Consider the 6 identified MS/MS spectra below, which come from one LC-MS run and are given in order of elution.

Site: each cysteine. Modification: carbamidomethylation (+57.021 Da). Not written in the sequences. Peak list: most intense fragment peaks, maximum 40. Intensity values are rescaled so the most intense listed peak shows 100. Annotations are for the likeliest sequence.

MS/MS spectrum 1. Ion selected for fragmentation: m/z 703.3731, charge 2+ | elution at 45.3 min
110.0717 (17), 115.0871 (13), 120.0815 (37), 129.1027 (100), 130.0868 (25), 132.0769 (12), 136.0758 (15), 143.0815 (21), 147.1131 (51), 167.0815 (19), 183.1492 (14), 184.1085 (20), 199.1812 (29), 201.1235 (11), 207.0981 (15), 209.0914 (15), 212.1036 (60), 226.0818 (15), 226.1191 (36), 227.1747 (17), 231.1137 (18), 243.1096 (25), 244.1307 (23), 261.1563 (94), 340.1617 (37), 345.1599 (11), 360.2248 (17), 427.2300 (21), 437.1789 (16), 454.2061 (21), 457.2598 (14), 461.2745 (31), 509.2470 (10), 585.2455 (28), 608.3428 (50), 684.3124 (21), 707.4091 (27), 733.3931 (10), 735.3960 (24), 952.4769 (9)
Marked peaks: 129.1027 = y1-H2O | 261.1563 = y2 | 147.1131 = y1 | 608.3428 = y5 | 120.0815 = imm(F) | 340.1617 = int(PNQ) | 461.2745 = y4 | 585.2455 = int(PNQNM) | 707.4091 = y6 | 130.0868 = y1-NH3 | 244.1307 = y2-NH3 | 454.2061 = int(PNQN) | 684.3124 = int(PNQNMV) | 360.2248 = y3 | 183.1492 = a2 | 345.1599 = int(NMV)
Candidate peptides:
1. IPNQNMVFTVNK via the M+1 peak 99%
Explained intensity: 56%

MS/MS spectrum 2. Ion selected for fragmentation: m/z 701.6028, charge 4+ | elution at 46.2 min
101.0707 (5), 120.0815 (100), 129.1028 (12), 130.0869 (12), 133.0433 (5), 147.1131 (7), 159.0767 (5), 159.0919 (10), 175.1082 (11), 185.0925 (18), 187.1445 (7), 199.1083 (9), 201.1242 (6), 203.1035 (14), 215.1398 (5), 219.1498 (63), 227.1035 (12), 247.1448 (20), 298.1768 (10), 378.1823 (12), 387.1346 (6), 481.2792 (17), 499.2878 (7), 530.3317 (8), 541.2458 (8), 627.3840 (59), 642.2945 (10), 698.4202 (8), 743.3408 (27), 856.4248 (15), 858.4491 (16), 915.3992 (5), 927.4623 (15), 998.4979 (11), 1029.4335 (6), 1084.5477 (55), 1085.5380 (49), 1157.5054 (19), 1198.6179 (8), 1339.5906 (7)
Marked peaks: 120.0815 = imm(F) | 219.1498 = a2 | 627.3840 = y6 | 1084.5477 = y10 | 743.3408 = b12-NH3^2 | 247.1448 = b2 | 481.2792 = int(PPTGK) | 858.4491 = y8 | 130.0869 = y1-NH3 | 129.1028 = y1-H2O | 227.1035 = int(PE) | 159.0919 = imm(W) | 199.1083 = int(PT) | 698.4202 = y7 | 530.3317 = y5 | 147.1131 = y1 | 187.1445 = int(TI-CO) | 387.1346 = int(PEC) | 201.1242 = int(VT) | 159.0767 = int(TG) | 101.0707 = imm(Q) | 133.0433 = imm(C(cam)) | 215.1398 = int(TI)
Candidate peptides:
1. FVADWEREQNQVTIPECAPPTGKK via the M+3 peak 90%
Explained intensity: 68%

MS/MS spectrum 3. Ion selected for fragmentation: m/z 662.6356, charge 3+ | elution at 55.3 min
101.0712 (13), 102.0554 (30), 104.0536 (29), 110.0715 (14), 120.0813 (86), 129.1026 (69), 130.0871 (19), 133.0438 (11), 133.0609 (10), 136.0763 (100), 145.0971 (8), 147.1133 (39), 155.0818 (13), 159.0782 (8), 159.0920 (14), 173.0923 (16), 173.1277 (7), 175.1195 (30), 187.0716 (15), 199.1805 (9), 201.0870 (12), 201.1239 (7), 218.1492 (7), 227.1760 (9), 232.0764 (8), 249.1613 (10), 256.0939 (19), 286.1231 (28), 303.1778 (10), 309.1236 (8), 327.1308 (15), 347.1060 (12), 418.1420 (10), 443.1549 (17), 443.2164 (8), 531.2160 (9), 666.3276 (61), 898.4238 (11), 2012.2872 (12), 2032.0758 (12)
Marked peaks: 136.0763 = imm(Y) | 129.1026 = y1-H2O | 666.3276 = y6 | 147.1133 = y1 | 102.0554 = imm(E) | 104.0536 = imm(M) | 286.1231 = int(MPG) | 130.0871 = y1-NH3 | 187.0716 = b2 | 347.1060 = b3 | 133.0438 = imm(C(cam)) | 418.1420 = b4 | 531.2160 = b5 | 159.0782 = a2 | 218.1492 = y2 | 201.1239 = y2-NH3
Candidate peptides:
1. ADCALIGGETAEMPGMYAK via the M+1 peak 90%
Explained intensity: 55%

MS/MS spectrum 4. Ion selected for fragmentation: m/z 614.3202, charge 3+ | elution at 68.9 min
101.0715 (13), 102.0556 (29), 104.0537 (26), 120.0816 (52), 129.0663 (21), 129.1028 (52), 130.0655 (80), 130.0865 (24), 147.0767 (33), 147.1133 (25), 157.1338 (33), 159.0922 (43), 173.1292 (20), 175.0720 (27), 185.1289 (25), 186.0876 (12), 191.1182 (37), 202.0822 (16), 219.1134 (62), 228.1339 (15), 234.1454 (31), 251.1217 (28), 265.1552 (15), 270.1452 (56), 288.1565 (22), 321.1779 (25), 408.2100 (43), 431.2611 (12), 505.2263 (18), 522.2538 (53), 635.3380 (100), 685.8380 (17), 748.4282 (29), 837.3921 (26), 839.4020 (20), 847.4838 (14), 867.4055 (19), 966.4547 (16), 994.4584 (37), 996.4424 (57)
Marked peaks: 635.3380 = y6 | 270.1452 = b3-H2O | 522.2538 = y5 | 129.1028 = y1-H2O | 159.0922 = imm(W) | 408.2100 = y4 | 994.4584 = b9 | 157.1338 = int(LA-CO) | 147.0767 = a2 | 234.1454 = y2 | 748.4282 = y7 | 175.0720 = b2 | 185.1289 = int(LA) | 147.1133 = y1 | 321.1779 = y3 | 130.0865 = y1-NH3 | 288.1565 = b3 | 505.2263 = y5-NH3 | 202.0822 = int(NS) | 228.1339 = int(LN) | 847.4838 = y8 | 101.0715 = imm(Q) | 186.0876 = int(GQ)
Candidate peptides:
1. SSLAIGQWEVILNSSSK and a sodium ion in place of a proton (+21.982 Da), position not fixed by the fragments 90%

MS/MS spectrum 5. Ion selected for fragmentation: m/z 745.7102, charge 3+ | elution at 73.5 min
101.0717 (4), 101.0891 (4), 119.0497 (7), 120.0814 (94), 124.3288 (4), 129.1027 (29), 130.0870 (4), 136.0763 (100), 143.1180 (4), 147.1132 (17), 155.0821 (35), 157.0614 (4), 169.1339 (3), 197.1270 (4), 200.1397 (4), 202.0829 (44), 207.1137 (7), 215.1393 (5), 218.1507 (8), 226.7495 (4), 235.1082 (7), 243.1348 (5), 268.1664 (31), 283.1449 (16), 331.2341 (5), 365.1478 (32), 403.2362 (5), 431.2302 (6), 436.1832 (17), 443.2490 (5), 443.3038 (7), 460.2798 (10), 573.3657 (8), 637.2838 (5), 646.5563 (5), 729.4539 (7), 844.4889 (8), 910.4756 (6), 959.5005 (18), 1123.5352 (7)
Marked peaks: 136.0763 = imm(Y) | 120.0814 = imm(F) | 202.0829 = b2 | 155.0821 = int(PG) | 365.1478 = b3 | 268.1664 = int(AVP) | 129.1027 = y1-H2O | 959.5005 = y9 | 436.1832 = b4 | 147.1132 = y1 | 460.2798 = y4 | 218.1507 = y2 | 573.3657 = y5 | 844.4889 = y8 | 235.1082 = int(YA) | 729.4539 = y7 | 207.1137 = int(YA-CO) | 431.2302 = int(YAVP) | 331.2341 = y3 | 443.2490 = y4-NH3 | 215.1393 = int(IE-CO) | 243.1348 = int(IE) | 200.1397 = y2-H2O | 130.0870 = y1-NH3
Candidate peptides:
1. SNYAVPGLYFYDN[Deamidated]GVIEIAK via the M+1 peak 90%
Explained intensity: 85%

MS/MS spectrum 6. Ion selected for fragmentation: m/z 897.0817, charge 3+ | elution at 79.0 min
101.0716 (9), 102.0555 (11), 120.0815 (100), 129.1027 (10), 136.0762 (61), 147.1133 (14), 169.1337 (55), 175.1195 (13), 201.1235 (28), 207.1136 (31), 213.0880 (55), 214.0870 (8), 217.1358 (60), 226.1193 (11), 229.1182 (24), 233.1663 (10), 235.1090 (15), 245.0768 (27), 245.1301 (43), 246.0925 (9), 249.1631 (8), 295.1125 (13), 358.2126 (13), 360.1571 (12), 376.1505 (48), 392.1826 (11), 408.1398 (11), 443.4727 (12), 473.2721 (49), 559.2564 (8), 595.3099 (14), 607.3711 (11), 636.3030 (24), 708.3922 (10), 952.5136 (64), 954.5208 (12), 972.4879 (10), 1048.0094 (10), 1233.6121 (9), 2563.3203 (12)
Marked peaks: 120.0815 = imm(F) | 952.5136 = y8 | 136.0762 = imm(Y) | 217.1358 = a2 | 376.1505 = int(YPD) | 245.1301 = b2 | 636.3030 = int(PDYLF) | 595.3099 = y5 | 147.1133 = y1 | 358.2126 = int(PFL) | 360.1571 = b3 | 102.0555 = imm(E) | 392.1826 = int(DYL) | 408.1398 = int(DEY) | 129.1027 = y1-H2O | 708.3922 = y6 | 101.0716 = imm(Q)
Candidate peptides:
1. LMDEYPDYLFM[Oxidation]SSQPFLYDAVK via the M+1 peak 85%
Explained intensity: 54%

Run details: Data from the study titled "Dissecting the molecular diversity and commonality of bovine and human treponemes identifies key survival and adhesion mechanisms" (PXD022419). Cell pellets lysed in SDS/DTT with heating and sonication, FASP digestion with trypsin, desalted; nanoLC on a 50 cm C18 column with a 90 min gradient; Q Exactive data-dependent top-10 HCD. Proteins were subjected to digestion with trypsin. These spectra were measured on Q Exactive.